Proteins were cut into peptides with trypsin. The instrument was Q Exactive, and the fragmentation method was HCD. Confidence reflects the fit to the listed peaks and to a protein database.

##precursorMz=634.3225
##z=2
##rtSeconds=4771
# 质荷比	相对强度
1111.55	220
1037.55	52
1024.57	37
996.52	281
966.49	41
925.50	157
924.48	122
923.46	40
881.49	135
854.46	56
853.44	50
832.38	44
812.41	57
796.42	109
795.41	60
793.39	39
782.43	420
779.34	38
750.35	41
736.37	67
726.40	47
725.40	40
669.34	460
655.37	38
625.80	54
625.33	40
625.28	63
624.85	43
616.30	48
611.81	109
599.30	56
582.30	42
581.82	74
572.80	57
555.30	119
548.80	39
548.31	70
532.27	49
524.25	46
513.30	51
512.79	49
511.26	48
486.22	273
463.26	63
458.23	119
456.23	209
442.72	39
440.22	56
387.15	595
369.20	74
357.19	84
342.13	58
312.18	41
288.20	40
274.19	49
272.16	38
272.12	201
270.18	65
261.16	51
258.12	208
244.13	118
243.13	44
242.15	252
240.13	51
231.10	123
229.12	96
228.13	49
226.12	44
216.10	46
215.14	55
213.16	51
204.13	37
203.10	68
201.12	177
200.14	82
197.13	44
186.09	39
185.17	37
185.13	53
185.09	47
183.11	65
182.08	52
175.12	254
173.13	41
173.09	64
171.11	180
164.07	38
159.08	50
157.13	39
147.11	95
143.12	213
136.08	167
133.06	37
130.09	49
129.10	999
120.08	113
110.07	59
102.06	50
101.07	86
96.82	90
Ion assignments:
immonium H: 110.07
a1: 129.10
y1: 175.12
VI-CO internal: 185.17
IN-CO internal: 200.14
VI internal: 213.16
IN internal: 228.13
a2: 244.13
b2: 272.12
y2: 312.18
y3: 369.20
b3: 387.15
y4: 456.23
b4: 486.22
y5: 555.30
b5: 599.30
y6: 669.34
y7: 782.43
b7: 812.41
y8: 881.49
y9: 996.52
y10: 1111.55
Assignment: (cam)-VDDVINVSGHR (probable, 90%)
Modifications: carbamidomethylation on the N-terminus; Chemical formula: C52H86N18O19; Monoisotopic mass: 1266.6317 Da; Backbone bonds with an ion: 10 of 10; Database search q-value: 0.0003; Neutral mass: 1266.630 Da; Residues whose order the peaks leave open: none